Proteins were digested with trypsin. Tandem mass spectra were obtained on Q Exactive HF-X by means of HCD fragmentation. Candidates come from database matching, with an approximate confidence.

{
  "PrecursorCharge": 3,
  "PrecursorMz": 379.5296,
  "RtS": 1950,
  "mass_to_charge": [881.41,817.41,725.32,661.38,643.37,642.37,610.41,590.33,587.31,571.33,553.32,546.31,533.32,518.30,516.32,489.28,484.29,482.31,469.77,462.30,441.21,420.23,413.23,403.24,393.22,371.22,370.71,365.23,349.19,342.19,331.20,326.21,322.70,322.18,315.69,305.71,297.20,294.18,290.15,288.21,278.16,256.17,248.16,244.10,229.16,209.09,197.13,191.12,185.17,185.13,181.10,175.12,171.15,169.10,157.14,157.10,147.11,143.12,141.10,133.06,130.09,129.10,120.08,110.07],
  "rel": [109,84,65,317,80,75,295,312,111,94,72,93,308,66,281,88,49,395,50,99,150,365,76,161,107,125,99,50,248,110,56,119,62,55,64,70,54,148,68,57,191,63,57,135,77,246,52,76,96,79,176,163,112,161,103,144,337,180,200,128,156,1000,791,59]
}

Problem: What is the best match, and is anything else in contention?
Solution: VGVGVM[Oxidation]HYMK (0.95)

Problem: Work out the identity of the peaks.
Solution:
* 147.11 = y1
* 278.16 = y2
* 725.32 = y5
* 881.41 = y7
* 441.21 = y7++
* 157.10 = b2
* 256.17 = b3
* 130.09 = y1-NH3
* 817.41 = y7-CH4SO
* 129.10 = a2
* 110.07 = H immonium

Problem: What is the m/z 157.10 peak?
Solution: For m/z 157.10, the assignment is b2: the first 2 residues (VG), charge 1+.

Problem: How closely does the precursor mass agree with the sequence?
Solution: Taking 379.5246 as the calculated m/z, the error equals +13.3 ppm.

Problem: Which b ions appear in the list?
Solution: b2 and b3.

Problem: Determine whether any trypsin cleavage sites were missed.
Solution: No.